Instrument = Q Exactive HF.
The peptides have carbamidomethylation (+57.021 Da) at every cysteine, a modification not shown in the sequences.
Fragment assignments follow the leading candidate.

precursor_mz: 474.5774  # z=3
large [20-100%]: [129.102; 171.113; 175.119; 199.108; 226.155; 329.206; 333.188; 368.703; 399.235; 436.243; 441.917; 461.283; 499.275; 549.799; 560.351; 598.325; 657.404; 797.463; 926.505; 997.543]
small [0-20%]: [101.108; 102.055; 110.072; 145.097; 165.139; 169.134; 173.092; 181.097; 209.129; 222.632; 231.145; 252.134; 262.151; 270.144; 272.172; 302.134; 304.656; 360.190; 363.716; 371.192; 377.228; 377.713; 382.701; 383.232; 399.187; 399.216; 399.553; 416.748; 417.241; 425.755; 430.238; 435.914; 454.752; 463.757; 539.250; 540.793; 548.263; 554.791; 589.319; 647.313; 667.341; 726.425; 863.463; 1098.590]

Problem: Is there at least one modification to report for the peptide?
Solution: Yes, the peptide has phosphorylation on S7.

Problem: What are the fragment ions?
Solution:
175.119 → y1+ +R
262.151 → y2+ +S
333.188 → y3+ +A
461.283 → y4+ +K
231.145 → y4++
560.351 → y5+ +V
657.404 → y6+ +P
329.206 → y6++
548.263 → y10++
647.313 → y12++ +PT
226.155 → b2+ +KP
598.325 → b6+
222.632 → y4-NH3++
726.425 → y7-H3PO4+
363.716 → y7-H3PO4++
797.463 → y8-H3PO4+
399.235 → y8-H3PO4++
926.505 → y9-H3PO4+
463.757 → y9-H3PO4++
997.543 → y10-H3PO4+
499.275 → y10-H3PO4++
1098.590 → y11-H3PO4+
549.799 → y11-H3PO4++
209.129 → b2-NH3+
667.341 → b7-H3PO4+
382.701 → b8-H3PO4++
863.463 → b9-H3PO4+
101.108 → a1+
441.917 → precursor-H3PO4+++
145.097 → internal TA-CO
171.113 → internal PT-CO
173.092 → internal TA
181.097 → internal PT-H2O
199.108 → internal PT
252.134 → internal PTA-H2O
270.144 → internal PTA
302.134 → internal TAE
399.187 → internal PTAE
102.055 → immonium E

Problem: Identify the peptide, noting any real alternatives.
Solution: KPTAEAS(+79.97)PVKASR (confident, 99%)

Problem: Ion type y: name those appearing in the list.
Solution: y1, y2, y3, y4, y5, y6, y10 and y12.

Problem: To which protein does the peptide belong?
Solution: Uncharacterized protein C15orf39 (C15orf39, Q6ZRI6), residues 580 to 592.

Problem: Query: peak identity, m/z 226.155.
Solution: m/z 226.155 = b2+; the first 2 residues (KP), charge 1+.

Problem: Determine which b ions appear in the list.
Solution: b2 and b6.